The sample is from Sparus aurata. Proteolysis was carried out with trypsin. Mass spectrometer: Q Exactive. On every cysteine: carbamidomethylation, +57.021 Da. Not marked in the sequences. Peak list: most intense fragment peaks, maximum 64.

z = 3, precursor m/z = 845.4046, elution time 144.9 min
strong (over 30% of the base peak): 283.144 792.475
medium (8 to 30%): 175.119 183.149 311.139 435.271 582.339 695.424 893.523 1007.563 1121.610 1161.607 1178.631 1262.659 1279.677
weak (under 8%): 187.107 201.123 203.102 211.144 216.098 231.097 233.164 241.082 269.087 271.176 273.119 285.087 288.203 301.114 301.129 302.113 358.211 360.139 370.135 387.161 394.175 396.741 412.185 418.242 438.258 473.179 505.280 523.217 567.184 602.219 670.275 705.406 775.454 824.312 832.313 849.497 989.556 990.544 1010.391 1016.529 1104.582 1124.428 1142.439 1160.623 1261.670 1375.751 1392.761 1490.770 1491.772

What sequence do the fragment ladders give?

A precursor at m/z 845.4046 with charge 3+ means a neutral mass of 2533.192 Da.

y series | from C-terminus | start H2O + H+ (19.018):
y1 175.119: +156.101 = R
y2 288.203: +113.084 = L/I
y3 435.271: +147.068 = F
y4 582.339: +147.068 = F
y5 695.424: +113.085 = L/I
y6 792.475: +97.051 = P
y7 893.523: +101.048 = T
y8 1007.563: +114.040 = N
y9 1121.610: +114.047 = N
y10 1178.631: +57.021 = G
y11 1279.677: +101.046 = T
y12 1392.761: +113.084 = L/I
How far from the last y ion to MH+? 1141.44 = a stretch of undetermined residues

For the b series, read from the N-terminus and start from a proton (1.007):
b2 311.139: +310.132 = tentatively F + Y, order unknown
b3 412.185: +101.046 = T
b5 670.275: +258.090 = a gap consistent with E + E
b ion 1142.439: +472.164 = a stretch of undetermined residues

Reading, N- to C-terminus: <310.132>T<258.090><472.164>LTGNNTPLFFLR (unresolved stretches are given as masses). Mass does not tell L from I, so L stands for either.

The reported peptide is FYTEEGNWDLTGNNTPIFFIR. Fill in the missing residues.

The gap of 310.132 is FY, calculated 310.132.
The gap of 258.090 is EE, calculated 258.085.
The gap of 472.164 is GNWD, calculated 472.171.
Its calculated mass is 2533.191 Da, and the precursor gives 2533.192.

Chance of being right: 0.99
Fragment matches: y1 +R (175.119) | y2 +I (288.203) | y3 +F (435.271) | y4 +F (582.339) | y5 +I (695.424) | y6 +P (792.475) | y6++ (396.741) | y7 +T (893.523) | y8 +N (1007.563) | y9 +N (1121.610) | y10 +G (1178.631) | y11 +T (1279.677) | y12 +L (1392.761) | b2 +FY (311.139) | b3 +T (412.185) | b5 +EE (670.275) | b9 (1142.439) | y2-NH3 (271.176) | y3-NH3 (418.242) | y6-NH3 (775.454) | y7-H2O++ (438.258) | y8-H2O (989.556) | y8-NH3 (990.544) | y9-NH3 (1104.582) | y10-H2O (1160.623) | y10-NH3 (1161.607) | y11-H2O (1261.670) | y11-NH3 (1262.659) | y13-NH3 (1490.770) | b3-H2O (394.175) | b4-H2O (523.217) | b7-NH3 (824.312) | b8-NH3 (1010.391) | b9-H2O (1124.428) | a2 (283.144) | internal PI-CO (183.149) | internal TE-CO (203.102) | internal PI (211.144) | internal NT (216.098) | internal TE (231.097) | internal TGN (273.119) | internal EGN (301.114) | internal NW (301.129) | internal WD (302.113) | internal PIF (358.211) | internal TEE (360.139) | internal TGNN (387.161) | internal GNWD (473.179) | internal PIFF (505.280) | y13-NH3 iso1 (1491.772)